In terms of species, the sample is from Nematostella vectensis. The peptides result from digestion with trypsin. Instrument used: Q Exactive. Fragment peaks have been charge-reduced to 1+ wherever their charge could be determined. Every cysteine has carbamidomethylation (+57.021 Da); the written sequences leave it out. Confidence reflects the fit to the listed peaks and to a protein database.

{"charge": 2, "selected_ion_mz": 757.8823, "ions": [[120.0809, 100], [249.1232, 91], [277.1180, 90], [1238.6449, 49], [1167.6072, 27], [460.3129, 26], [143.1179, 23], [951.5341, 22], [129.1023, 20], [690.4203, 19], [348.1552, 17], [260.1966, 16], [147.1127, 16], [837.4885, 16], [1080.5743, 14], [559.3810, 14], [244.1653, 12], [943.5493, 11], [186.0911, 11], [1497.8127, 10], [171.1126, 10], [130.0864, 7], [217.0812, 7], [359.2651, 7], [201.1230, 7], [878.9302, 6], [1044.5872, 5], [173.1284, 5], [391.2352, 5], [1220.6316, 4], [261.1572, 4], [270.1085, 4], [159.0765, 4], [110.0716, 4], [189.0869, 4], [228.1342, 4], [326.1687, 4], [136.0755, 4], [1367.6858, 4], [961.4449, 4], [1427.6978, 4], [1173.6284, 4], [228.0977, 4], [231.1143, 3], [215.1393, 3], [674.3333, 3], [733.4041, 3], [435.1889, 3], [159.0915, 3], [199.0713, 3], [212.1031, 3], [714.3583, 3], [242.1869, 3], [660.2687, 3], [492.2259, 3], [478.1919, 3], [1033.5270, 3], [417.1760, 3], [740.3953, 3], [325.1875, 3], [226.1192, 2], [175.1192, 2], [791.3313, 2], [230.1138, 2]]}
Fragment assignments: 147.1127 is y1 +K, 260.1966 is y2 +L, 359.2651 is y3 +V, 460.3129 is y4 +T, 559.3810 is y5 +V, 690.4203 is y6 +M, 837.4885 is y7 +F, 951.5341 is y8 +N, 1080.5743 is y9 +E, 1167.6072 is y10 +S, 1238.6449 is y11 +A, 1367.6858 is y12 +E, 277.1180 is b2 +FE, 348.1552 is b3 +A, 435.1889 is b4 +S, 129.1023 is y1-H2O, 130.0864 is y1-NH3, 242.1869 is y2-H2O, 1220.6316 is y11-H2O, 417.1760 is b4-H2O, 660.2687 is b6-H2O, 249.1232 is a2, 159.0765 is AS internal, 173.1284 is VT-CO internal, 189.0869 is SE-CO internal, 199.0713 is SE-H2O internal, 201.1230 is VT internal, 217.0812 is SE internal, 231.1143 is MV internal, 478.1919 is SENF internal, 492.2259 is NFMV internal, 120.0809 is F immonium
Best candidate: FEASENFMVTVLK (confidence 99%)
Monoisotopic mass: 1513.7487 Da; Error: +0.9 ppm; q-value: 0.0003